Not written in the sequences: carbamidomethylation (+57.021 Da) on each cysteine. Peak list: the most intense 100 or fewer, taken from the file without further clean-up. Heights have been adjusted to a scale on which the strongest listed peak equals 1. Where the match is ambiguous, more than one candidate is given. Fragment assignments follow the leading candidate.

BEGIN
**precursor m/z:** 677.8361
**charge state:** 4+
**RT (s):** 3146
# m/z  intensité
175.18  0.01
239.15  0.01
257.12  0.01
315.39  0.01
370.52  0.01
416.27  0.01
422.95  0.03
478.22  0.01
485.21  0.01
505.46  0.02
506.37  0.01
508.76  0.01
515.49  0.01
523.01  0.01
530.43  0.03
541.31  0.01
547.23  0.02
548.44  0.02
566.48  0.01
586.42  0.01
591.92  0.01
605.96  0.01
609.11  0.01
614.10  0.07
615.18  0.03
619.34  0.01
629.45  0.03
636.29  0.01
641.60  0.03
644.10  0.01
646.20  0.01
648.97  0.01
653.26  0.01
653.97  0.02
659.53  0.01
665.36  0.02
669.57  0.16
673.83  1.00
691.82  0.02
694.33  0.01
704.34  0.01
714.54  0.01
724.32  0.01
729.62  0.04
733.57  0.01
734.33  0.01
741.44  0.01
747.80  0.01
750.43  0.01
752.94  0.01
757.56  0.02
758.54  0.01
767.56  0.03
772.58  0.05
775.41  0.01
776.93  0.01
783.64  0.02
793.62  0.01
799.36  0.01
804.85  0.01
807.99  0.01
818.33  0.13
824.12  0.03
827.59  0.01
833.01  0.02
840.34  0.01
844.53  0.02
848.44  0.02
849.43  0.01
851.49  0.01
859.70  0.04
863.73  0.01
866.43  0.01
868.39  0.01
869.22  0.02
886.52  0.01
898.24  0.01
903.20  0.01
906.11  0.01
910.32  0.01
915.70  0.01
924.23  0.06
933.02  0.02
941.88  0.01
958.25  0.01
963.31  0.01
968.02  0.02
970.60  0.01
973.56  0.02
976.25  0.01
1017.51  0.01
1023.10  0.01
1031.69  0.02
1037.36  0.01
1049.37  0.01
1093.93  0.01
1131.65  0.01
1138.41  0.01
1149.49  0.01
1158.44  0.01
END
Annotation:
y(7)++	422.95
y(4)	530.43
y(14)+++	548.44
y(5)	629.45
prec-H2O++++	673.83
y(19)+++	729.62
b(13)-H2O++	767.56
y(20)+++	772.58
y(21)+++	818.33
b(14)-H2O++	824.12
y(7)	844.53
b(7)-H2O	848.44
b(7)-H2O 13C	849.43
b(18)-H2O++	1031.69
Assignment: QQHELDDAEERAEIAESQVNKLR
Est. probability: 0.99
Modified residues: none | Chemical formula: C111H182N36O43 | Precursor error: -0.3 ppm | Explained intensity: 56% | Cleavages seen: 7 of 22 | Protein match: Myosin-15 isoform X1 (MYH15, A0ABM5FX89) | Organism: Pogona vitticeps | Stretches of unproven order: L5-E9, E10-E16, S17-Q18, N20-R23

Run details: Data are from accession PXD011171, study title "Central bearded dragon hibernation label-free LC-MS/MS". Sample origin: Pogona vitticeps. The digest was prepared with trypsin. Instrument = Orbitrap Fusion Lumos. The fragment scans are low resolution (about ±0.5 m/z).